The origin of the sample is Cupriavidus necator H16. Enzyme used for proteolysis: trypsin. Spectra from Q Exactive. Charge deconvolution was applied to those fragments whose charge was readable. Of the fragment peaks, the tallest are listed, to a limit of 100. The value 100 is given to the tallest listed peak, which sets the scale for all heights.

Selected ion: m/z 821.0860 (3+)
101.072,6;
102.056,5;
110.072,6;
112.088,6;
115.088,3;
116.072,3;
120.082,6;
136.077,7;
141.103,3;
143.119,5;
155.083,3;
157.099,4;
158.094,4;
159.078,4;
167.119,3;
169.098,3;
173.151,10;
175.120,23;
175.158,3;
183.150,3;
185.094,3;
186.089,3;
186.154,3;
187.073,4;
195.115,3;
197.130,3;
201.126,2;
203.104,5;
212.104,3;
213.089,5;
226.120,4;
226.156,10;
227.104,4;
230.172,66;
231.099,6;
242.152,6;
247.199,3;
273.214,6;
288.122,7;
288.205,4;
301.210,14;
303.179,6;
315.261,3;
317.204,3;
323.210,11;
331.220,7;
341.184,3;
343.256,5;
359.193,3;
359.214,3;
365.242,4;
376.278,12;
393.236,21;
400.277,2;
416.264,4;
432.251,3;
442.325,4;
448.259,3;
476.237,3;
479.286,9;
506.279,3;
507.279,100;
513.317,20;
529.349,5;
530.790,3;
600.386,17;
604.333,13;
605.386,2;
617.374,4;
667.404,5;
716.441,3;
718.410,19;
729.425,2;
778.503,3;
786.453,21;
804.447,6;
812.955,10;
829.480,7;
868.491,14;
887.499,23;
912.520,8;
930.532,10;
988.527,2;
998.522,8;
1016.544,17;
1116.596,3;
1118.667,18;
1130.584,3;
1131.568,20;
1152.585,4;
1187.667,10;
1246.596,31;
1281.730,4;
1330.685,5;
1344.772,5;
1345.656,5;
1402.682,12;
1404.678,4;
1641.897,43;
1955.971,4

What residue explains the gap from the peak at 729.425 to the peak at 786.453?
Between the peaks lies a gap of 57.028, matching glycine (G), for which the residue mass is 57.021.

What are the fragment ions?
- 175.120: y1
- 303.179: y2
- 416.264: y3
- 529.349: y4
- 600.386: y5
- 729.425: y6
- 786.453: y7
- 887.499: y8
- 1016.544: y9
- 1131.568: y10
- 1246.596: y11
- 1345.656: y12
- 1402.682: y13
- 829.480: b5
- 930.532: b6
- 1116.596: b8
- 1330.685: b10
- 158.094: y1-NH3
- 998.522: y9-H2O
- 912.520: b6-H2O
- 288.122: int. TEG
- 101.072: imm(Q)
- 102.056: imm(E)
- 112.088: imm(R-NH3)
- 136.077: imm(Y)
- 230.172: intact tag

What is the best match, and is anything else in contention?
YNPPK(tmt)TEGVDDETGEALIQR - 0.99